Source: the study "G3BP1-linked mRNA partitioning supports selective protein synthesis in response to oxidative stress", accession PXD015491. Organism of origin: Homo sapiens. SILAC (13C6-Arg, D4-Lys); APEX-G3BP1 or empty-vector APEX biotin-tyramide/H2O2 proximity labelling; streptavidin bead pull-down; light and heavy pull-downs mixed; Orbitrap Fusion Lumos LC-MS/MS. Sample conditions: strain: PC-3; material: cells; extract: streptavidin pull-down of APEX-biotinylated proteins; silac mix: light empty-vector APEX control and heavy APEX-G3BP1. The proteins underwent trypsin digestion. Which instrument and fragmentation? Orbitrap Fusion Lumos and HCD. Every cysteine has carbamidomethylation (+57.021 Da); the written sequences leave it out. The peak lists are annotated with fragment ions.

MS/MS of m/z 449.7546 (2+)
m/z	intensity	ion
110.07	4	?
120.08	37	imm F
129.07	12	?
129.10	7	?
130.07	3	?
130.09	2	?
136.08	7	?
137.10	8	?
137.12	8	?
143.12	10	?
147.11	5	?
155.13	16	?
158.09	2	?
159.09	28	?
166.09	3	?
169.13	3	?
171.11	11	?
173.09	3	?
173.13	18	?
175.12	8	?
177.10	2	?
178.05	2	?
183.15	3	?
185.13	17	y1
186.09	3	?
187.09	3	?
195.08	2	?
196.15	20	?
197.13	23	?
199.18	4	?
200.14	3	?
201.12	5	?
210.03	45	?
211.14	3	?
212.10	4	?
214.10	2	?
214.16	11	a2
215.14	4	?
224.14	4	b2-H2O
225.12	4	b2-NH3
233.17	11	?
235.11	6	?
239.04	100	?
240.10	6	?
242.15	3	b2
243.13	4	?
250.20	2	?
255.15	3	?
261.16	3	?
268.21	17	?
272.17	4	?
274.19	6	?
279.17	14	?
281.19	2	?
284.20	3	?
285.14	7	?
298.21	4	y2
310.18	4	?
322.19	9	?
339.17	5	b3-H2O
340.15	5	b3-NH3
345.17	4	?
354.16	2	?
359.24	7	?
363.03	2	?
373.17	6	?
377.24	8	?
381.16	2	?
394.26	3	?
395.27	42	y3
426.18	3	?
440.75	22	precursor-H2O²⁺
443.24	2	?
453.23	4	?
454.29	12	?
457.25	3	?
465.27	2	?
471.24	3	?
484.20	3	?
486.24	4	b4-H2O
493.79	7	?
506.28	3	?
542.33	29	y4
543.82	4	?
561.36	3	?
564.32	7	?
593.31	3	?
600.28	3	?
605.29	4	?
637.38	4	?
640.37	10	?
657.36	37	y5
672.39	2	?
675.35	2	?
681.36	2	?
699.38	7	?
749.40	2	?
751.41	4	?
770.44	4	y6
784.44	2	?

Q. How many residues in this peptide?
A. Length: 7 residues.

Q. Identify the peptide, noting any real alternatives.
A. QIDFPLR[Label:13C(6)15N(4)]
Certainty: 99%

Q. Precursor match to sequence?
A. The m/z calculates to 449.7547, so the error is -0.1 ppm.